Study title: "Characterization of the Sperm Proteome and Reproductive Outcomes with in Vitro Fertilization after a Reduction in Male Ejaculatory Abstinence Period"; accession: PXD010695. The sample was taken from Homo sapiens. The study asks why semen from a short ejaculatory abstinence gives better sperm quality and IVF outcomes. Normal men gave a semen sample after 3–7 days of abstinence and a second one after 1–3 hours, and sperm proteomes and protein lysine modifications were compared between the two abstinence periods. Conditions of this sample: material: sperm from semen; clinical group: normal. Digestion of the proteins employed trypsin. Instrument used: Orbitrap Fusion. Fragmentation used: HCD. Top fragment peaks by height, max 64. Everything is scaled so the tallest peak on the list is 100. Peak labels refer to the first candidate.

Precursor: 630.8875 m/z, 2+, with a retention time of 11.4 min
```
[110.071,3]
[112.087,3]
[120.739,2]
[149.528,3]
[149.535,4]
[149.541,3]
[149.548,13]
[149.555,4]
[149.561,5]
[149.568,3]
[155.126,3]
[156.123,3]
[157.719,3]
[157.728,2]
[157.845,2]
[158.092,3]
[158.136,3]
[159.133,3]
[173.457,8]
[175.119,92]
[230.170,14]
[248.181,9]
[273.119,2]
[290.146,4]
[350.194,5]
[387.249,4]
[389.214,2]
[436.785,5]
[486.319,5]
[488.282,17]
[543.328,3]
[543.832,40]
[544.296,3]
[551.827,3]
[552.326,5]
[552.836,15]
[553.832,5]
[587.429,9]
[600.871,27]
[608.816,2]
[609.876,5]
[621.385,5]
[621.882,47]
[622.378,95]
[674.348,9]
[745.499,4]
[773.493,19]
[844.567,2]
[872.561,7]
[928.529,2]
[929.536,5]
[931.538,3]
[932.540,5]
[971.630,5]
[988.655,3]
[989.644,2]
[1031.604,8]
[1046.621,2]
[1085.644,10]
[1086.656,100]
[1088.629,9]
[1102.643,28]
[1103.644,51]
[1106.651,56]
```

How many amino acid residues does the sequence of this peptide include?
Number of residues: 7.

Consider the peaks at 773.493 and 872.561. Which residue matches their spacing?
Taking the difference yields 99.068, in agreement with valine (V), residue mass 99.068.

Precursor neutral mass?
1259.760 Da, which is the difference m/z − 1.00728 multiplied by 2.

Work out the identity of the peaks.
y1 +R 175.119
y2 +D 290.146
y3 +V 389.214
y4 +V 488.282
y6 +GE 674.348
b1 +(tmt)-K(tmt) 587.429
b3 +GE 773.493
b4 +V 872.561
b4(2+) 436.785
b5 +V 971.630
b5(2+) 486.319
b6 +D 1086.656
b6(2+) 543.832
y1-NH3 158.092
y2-NH3 273.119
a3 745.499
a4 844.567
p-H2O(2+) 621.882
p-NH3(2+) 622.378
imm R-NH3 112.087
cleaved tag 230.170

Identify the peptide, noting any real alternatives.
(tmt)-K(tmt)GEVVDR (near certain)

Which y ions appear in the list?
y1, y2, y3, y4 and y6.

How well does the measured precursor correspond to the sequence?
theoretical_mz=630.8874; error=+0.1 ppm.